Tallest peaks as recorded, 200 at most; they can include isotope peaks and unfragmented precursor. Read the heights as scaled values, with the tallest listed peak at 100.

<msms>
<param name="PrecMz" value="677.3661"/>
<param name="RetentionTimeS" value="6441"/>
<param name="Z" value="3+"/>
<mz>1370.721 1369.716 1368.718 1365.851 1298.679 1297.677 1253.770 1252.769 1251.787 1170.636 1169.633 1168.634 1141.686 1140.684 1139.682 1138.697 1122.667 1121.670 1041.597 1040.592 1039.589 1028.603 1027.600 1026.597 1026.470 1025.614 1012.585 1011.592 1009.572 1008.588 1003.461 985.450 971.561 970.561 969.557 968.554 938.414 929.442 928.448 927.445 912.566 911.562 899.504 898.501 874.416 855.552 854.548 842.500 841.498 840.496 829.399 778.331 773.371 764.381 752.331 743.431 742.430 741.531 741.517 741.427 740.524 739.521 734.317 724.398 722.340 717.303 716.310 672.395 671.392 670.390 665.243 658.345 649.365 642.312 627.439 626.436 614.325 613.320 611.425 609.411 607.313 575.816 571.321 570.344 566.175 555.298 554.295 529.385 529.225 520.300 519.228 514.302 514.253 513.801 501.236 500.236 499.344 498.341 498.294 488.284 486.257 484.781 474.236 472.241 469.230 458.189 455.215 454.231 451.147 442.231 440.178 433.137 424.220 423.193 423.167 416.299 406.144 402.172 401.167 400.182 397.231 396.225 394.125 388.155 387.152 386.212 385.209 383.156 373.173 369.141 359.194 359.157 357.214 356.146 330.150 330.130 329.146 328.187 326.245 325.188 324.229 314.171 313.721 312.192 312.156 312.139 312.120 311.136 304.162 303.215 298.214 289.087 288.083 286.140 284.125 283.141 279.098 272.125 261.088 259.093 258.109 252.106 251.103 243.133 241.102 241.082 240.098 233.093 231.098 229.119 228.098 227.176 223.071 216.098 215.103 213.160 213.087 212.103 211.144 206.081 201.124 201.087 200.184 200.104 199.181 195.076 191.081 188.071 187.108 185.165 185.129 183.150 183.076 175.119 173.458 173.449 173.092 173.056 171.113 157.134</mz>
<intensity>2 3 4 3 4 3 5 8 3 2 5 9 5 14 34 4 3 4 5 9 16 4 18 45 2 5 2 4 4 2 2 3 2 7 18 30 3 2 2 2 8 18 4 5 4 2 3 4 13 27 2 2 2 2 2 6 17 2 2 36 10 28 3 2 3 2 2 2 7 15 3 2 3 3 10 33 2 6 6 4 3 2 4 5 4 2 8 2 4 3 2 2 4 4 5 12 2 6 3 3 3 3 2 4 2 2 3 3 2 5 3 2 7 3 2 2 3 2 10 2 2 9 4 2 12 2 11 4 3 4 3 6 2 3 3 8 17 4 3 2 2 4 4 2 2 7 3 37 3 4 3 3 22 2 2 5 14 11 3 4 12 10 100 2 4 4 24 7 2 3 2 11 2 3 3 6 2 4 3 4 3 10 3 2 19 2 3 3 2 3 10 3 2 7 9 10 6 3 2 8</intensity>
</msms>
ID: DYDGDVLIIN(deam)GDIPLIRK (near certain, 99%)
Modified residues: deamidation on N10; Formula: C91H148N22O30; Calculated monoisotopic mass: 2029.0732 Da; Error: +1.6 ppm; Source protein: Bifunctional protein GlmU (glmU, Q8RHM3); Protein's organism: Fusobacterium nucleatum; Order not fixed by the main ion series: D1-Y2, R17-K18
Peak assignments:
251.103: a2
252.106: a2 isotope
261.088: b2-H2O
272.125: internal-GDV
279.098: b2
286.140: internal-IN(deam)G
288.083: internal-DGD
289.087: internal-DGD isotope
303.215: y2
313.721: y5++
324.229: internal-IPL
326.245: internal-VLI
328.187: internal-DVL
385.209: internal-GDVL
386.212: internal-GDVL isotope
387.152: internal-DGDV
388.155: internal-DGDV isotope
394.125: b3
401.167: internal-IN(deam)GD
402.172: internal-IN(deam)GD isotope
416.299: y3
433.137: b4-H2O
451.147: b4
513.801: y9++
514.302: y9++ isotope
529.385: y4
566.175: b5
570.344: y10++
609.411: y5-NH3
626.436: y5
627.439: y5 isotope
665.243: b6
739.521: y6
740.524: y6 isotope
741.531: y6 2nd isotope
778.331: b7
854.548: y7
855.552: y7 isotope
911.562: y8
912.566: y8 isotope
1008.588: y9-H2O
1009.572: y9-NH3
1026.597: y9
1027.600: y9 isotope
1028.603: y9 2nd isotope
1121.670: y10-H2O
1122.667: y10-H2O isotope
1139.682: y10
1140.684: y10 isotope
1141.686: y10 2nd isotope
1252.769: y11
1253.770: y11 isotope
1365.851: y12

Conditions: Sample from Fusobacterium nucleatum subsp. nucleatum ATCC 23726. Experimental condition: strain: ATCC 23726; material: cells; genome: NZ_CP028109.1. Digested with trypsin. The measurements used Orbitrap Fusion as the mass spectrometer and HCD for fragmentation.